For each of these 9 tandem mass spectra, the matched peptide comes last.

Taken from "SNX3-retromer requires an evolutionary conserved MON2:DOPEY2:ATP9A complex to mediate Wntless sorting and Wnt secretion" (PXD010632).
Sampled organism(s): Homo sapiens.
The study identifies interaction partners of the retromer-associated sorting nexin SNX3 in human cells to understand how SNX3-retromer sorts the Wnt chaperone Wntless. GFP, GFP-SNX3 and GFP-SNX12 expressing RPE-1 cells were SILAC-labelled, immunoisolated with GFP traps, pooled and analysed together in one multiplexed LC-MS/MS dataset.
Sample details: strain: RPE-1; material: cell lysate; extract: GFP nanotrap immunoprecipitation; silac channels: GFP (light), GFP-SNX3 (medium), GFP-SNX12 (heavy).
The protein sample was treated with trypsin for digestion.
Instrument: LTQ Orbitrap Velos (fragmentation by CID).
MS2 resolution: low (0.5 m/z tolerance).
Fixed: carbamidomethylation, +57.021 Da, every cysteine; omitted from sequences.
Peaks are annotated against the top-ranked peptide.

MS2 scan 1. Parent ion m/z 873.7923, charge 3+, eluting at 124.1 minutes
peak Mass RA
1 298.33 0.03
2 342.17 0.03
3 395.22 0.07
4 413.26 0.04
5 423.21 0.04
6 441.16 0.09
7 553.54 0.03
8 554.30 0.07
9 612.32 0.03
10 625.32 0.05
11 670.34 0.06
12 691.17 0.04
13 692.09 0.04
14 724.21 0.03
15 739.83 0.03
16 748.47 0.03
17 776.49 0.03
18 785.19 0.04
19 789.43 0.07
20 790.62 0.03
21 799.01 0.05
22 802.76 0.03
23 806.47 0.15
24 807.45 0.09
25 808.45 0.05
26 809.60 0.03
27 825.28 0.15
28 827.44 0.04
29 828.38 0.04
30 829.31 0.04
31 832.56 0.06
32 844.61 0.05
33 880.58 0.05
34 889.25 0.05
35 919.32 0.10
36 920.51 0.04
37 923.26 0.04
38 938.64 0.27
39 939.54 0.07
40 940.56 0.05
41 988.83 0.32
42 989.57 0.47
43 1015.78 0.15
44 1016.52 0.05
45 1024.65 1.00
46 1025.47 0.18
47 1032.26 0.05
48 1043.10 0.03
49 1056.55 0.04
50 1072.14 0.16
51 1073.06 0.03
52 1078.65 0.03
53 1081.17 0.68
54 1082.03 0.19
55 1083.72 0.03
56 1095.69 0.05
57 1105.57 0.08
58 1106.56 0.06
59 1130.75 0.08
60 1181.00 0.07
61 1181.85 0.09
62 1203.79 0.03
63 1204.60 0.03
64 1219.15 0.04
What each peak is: y2 +LR[Label:13C(6)15N(4)] (298.33) | y3 +D (413.26) | y5 +QA (612.32) | y7 +SQ (827.44) | y14²⁺ (789.43) | y17²⁺ +VQA (938.64) | y18²⁺ +T (988.83) | y19²⁺ +A (1024.65) | y20²⁺ +L (1081.17) | y21²⁺ +V (1130.75) | y3-H2O (395.22) | y19-H2O²⁺ (1015.78) | y20-H2O²⁺ (1072.14) | b3-H2O (342.17) | b4-H2O (441.16) | b5-H2O (554.30) | b6-H2O (625.32)
Matches:
* EETVLATVQALQTASHLSQQADLR[Label:13C(6)15N(4)] (very high)

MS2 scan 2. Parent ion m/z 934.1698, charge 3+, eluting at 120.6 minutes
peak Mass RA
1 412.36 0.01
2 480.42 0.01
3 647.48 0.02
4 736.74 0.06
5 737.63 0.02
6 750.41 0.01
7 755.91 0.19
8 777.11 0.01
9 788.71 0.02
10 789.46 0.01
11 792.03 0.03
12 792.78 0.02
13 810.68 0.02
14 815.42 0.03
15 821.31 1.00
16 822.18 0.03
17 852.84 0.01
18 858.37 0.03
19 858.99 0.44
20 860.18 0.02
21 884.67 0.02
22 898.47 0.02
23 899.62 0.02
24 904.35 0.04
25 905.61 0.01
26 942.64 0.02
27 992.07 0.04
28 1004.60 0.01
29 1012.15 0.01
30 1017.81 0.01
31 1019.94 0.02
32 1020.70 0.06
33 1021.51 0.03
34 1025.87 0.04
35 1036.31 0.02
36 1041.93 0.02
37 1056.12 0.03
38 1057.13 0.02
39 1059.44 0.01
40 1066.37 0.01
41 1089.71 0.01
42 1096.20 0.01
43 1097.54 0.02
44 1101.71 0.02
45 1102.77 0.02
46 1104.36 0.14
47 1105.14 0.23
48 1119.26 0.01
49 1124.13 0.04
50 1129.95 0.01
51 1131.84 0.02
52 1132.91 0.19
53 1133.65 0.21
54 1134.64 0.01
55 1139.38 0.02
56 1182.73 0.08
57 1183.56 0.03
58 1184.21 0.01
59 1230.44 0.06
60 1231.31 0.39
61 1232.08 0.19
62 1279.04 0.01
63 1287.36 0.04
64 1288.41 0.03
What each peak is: y8 (904.35) | y17²⁺ (992.07) | y18²⁺ +G (1020.70) | y19²⁺ +A (1056.12) | y20²⁺ +P (1104.36) | y21²⁺ +G (1132.91) | y21³⁺ (755.91) | y23²⁺ +PV (1231.31) | y23³⁺ (821.31) | y24³⁺ +L (858.99) | y21-H2O²⁺ (1124.13) | y10 or y22²⁺ (1182.73)
Matches:
* LILPVGPAGGNQMLEQYDK[Label:13C(6)15N(2)]LQDGSIK[Label:13C(6)15N(2)] (high)

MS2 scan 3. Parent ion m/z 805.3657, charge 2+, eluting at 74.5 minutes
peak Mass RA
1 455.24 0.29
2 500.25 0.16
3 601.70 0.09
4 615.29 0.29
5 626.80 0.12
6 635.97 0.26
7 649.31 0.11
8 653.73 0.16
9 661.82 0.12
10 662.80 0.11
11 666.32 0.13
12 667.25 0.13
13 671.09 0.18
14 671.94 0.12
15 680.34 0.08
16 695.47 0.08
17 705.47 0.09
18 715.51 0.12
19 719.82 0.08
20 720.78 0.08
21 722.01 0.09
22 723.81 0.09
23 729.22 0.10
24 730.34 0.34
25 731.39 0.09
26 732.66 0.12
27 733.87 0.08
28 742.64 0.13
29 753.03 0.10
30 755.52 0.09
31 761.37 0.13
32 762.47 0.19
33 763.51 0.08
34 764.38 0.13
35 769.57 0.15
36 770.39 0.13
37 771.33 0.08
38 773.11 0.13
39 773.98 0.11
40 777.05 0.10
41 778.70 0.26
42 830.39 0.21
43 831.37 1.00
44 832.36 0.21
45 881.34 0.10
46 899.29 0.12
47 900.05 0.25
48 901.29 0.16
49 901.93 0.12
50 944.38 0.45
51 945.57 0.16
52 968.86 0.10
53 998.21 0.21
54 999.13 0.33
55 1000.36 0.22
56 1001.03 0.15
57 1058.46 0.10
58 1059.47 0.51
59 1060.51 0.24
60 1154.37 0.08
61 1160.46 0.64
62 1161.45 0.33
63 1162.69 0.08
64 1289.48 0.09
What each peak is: y4 (500.25) | y5 +D (615.29) | y6 +D (730.34) | y7 +T (831.37) | y8 +I (944.38) | y9 +D (1059.47) | y10 +T (1160.46) | y12²⁺ +AQ (680.34) | y13²⁺ +S (723.81) | b6 (666.32) | b6-NH3 (649.31) | b7-H2O (761.37) | y6 13C (731.39) | y7 13C (832.36) | y8 13C (945.57) | y9 13C (1060.51) | y10 13C (1161.45)
Matches:
* YSAQTDITDDSLDR[Label:13C(6)15N(4)] (very high)

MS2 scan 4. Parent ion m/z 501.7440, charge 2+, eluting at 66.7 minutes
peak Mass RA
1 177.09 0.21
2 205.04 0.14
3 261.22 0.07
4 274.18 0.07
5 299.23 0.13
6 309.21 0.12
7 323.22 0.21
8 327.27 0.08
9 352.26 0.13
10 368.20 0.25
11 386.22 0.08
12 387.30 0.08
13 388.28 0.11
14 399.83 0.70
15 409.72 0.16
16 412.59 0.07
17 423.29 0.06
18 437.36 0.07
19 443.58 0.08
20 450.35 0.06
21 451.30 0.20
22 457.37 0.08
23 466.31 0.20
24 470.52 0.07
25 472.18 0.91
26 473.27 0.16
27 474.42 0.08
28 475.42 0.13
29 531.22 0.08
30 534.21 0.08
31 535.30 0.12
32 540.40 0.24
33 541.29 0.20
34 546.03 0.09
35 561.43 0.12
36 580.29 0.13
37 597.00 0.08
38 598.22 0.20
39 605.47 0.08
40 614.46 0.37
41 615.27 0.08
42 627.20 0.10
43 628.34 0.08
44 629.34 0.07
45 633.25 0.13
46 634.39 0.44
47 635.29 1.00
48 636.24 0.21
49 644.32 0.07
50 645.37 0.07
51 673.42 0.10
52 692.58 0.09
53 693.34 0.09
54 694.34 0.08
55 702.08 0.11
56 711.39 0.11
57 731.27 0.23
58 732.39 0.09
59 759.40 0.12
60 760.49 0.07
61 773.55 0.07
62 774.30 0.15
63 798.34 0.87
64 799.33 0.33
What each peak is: y2 +QR[Label:13C(6)] (309.21) | y3 +Y (472.18) | y4 +Y (635.29) | y5 +Y (798.34) | y5²⁺ (399.83) | b2 +GF (205.04) | b3 +Y (368.20) | b4 +Y (531.22) | a2 (177.09) | y3 13C (473.27) | y4 13C (636.24) | y5 13C (799.33)
Matches:
* GFYYYQR[Label:13C(6)] (very high)

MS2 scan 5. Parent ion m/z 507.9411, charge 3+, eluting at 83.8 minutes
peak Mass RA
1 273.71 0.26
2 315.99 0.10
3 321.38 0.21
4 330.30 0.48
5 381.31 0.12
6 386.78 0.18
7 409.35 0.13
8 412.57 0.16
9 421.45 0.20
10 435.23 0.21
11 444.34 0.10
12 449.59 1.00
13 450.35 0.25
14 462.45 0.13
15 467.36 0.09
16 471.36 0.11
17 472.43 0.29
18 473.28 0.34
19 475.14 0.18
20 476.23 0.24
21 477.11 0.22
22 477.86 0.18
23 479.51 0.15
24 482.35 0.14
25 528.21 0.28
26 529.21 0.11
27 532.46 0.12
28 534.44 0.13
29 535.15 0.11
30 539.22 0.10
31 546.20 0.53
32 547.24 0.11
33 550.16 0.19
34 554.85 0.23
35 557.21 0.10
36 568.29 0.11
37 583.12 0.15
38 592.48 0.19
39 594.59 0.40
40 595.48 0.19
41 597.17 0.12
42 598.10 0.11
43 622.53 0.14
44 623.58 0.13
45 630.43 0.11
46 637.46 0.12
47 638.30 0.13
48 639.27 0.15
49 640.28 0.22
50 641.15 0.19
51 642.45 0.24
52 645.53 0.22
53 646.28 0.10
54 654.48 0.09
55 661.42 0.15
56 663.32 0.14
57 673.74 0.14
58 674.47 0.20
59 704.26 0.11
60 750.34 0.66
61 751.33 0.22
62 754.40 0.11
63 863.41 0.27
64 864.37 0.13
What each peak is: y3 +SYR[Label:13C(6)15N(4)] (435.23) | y4 +D (550.16) | y5 +L (663.32) | y6 +S (750.34) | y7 +L (863.41) | y9²⁺ +HL (557.21) | y11²⁺ +LG (642.45) | b5 (546.20) | b5²⁺ (273.71) | b6²⁺ +L (330.30) | b7²⁺ +L (386.78) | b5-H2O (528.21) | b5-H2O 13C (529.21) | b5 13C (547.24) | y6 13C (751.33) | y7 13C (864.37)
Matches:
* HTLGHLLSLDSYR[Label:13C(6)15N(4)] (very high)

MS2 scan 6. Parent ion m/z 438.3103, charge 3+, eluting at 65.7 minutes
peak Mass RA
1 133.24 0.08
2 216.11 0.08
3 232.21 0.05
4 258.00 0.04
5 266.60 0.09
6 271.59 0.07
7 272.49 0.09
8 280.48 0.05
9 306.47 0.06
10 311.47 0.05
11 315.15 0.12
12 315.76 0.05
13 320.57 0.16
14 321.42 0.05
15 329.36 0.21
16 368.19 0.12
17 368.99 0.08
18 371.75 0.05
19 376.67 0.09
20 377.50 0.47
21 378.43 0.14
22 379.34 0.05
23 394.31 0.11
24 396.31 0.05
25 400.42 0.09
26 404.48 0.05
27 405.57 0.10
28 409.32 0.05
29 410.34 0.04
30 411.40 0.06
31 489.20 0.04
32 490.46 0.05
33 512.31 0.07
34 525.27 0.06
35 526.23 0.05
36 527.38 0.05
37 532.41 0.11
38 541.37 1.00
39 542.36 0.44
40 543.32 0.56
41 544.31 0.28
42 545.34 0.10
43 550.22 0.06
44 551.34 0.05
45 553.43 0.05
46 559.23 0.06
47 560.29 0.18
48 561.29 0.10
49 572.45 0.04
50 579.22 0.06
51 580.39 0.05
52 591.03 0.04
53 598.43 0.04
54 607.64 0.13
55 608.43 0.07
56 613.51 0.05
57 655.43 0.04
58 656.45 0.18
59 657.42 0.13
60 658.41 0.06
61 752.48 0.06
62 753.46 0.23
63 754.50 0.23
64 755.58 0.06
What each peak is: y3 +K[Label:2H(4)]LK[Label:2H(4)] (396.31) | y4 +F (543.32) | y5 +I (656.45) | y6 +P (753.46) | y6²⁺ (377.50) | y9²⁺ +TNL (541.37) | y10²⁺ +K[Label:2H(4)] (607.64) | b2 +VK[Label:2H(4)] (232.21) | b5 +TNL (560.29) | b6²⁺ +P (329.36) | y9-H2O²⁺ (532.41) | b3-H2O (315.15)
Matches:
* VK[Label:2H(4)]TNLPIFK[Label:2H(4)]LK[Label:2H(4)] (very high)

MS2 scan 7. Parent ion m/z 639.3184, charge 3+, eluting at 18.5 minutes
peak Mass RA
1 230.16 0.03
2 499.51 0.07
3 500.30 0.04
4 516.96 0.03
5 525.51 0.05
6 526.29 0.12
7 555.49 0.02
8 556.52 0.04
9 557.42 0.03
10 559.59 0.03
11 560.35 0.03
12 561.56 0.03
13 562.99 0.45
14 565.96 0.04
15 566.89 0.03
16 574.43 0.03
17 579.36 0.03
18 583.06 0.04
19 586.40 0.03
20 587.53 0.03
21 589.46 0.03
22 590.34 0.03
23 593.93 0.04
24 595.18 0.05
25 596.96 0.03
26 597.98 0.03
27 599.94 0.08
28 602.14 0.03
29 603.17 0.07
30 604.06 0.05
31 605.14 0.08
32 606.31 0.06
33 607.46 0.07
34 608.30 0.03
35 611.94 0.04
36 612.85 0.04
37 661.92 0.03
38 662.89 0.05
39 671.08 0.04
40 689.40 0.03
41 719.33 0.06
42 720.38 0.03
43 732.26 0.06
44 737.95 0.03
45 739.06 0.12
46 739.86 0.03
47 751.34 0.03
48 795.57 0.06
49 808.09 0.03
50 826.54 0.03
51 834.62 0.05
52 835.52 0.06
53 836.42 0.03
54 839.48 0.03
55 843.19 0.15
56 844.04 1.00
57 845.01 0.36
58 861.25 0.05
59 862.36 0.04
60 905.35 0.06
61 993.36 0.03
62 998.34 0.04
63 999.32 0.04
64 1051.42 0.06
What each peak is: y5 (603.17) | y6 +E (732.26) | y7 +E (861.25) | y8 +H (998.34) | y12²⁺ (739.06) | y14²⁺ +PL (844.04) | y14³⁺ (562.99) | b2 +TQ (230.16) | y7-H2O (843.19) | y7 13C (862.36)
Matches:
* TQPLK[Label:13C(6)15N(2)]QTIHEEGCNSR[Label:13C(6)15N(4)] (very high)

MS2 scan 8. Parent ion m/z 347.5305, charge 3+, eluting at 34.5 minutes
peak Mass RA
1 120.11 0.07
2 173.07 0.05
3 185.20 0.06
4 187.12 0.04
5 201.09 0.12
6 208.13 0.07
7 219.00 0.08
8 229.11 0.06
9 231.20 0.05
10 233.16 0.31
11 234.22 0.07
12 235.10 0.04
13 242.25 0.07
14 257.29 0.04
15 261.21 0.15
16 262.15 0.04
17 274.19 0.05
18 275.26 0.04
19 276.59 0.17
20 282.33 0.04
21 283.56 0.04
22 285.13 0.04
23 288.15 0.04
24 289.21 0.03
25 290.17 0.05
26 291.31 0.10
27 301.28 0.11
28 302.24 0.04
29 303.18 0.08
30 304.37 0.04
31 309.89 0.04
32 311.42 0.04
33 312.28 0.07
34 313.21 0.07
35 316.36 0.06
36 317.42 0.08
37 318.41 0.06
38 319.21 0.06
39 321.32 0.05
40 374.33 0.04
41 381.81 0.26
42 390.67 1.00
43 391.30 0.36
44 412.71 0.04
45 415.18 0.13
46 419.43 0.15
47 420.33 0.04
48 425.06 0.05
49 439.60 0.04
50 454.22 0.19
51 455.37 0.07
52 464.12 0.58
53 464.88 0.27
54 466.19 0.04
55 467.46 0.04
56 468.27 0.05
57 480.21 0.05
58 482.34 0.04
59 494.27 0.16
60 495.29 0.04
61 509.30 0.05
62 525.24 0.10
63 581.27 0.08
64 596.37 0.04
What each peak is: y3 +PHR[Label:13C(6)] (415.18) | y4²⁺ +H (276.59) | y6²⁺ +LD (390.67) | y7²⁺ +F (464.12) | b2 +LF (261.21) | b3 +L (374.33) | y6-H2O²⁺ (381.81) | a2 (233.16) | imm(F) (120.11)
Matches:
* LFLDHPHR[Label:13C(6)] (very high)

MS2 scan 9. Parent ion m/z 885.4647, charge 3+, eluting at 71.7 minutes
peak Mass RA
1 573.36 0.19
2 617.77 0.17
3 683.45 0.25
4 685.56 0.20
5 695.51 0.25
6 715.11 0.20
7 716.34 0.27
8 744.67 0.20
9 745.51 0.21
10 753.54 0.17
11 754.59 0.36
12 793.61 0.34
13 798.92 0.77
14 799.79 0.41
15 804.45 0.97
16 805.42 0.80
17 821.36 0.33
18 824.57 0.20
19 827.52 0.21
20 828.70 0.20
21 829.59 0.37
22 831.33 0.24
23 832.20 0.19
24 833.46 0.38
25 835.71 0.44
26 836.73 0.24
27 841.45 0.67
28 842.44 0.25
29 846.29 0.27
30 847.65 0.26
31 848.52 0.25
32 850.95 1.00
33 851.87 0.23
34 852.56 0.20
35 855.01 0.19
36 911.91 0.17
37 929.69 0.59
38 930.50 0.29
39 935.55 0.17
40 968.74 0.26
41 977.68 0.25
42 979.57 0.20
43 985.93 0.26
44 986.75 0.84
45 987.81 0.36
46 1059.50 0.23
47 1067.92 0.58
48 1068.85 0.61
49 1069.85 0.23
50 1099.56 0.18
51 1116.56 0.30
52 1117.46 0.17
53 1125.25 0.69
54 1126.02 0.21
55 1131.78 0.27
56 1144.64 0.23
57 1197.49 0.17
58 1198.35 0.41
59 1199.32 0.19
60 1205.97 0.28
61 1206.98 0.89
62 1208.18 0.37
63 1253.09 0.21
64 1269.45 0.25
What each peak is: y6 (695.51) | y7 +K[Label:2H(4)] (827.52) | y10 +MAD (1144.64) | y16²⁺ (929.69) | y17²⁺ +N (986.75) | y18²⁺ +Y (1067.92) | y19²⁺ +N (1125.25) | y20²⁺ +Y (1206.98) | b5 (683.45) | b10²⁺ (617.77) | b13²⁺ +YIM (821.36) | b21³⁺ (835.71)
Matches:
* LEYNYNSHNVYIMADK[Label:2H(4)]QK[Label:2H(4)]NGIK[Label:2H(4)] (very high)